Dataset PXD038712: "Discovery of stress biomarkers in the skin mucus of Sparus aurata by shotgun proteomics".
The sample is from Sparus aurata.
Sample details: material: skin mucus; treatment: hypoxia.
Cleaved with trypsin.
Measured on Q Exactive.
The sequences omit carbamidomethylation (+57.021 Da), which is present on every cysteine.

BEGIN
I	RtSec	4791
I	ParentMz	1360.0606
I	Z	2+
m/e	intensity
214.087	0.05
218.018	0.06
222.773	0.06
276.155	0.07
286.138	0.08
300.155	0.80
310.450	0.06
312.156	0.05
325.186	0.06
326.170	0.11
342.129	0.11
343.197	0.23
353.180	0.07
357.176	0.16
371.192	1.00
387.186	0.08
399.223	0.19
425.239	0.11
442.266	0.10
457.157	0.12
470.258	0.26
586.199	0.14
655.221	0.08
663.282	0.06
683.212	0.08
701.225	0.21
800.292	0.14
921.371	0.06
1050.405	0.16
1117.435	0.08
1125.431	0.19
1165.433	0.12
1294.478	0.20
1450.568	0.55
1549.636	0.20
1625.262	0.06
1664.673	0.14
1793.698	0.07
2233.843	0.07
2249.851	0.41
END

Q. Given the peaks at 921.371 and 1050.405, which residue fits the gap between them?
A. The interval measures 129.034 and matches glutamate (E), residue mass 129.043.

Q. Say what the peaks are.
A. y(2) = 276.155, int. GVE = 286.138, b(3) = 300.155, int. VPE = 326.170, int. PED = 342.129, a(4) = 343.197, b(4)-H2O = 353.180, b(4) = 371.192, y(3)-H2O = 387.186, int. DLAV = 399.223, a(5) = 442.266, int. PEDD = 457.157, b(5) = 470.258, int. PEDDE = 586.199, y(5) = 663.282, int. PEDDED = 701.225, y(7) = 921.371, y(8) = 1050.405, y(19)++ = 1125.431, y(9) = 1165.433, y(10) = 1294.478, y(12) = 1450.568, y(13) = 1549.636, y(14) = 1664.673, y(15) = 1793.698, y(19) = 2249.851

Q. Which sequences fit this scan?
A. ADLAVPEDDEDVGVEDEEEEEEEK (0.99)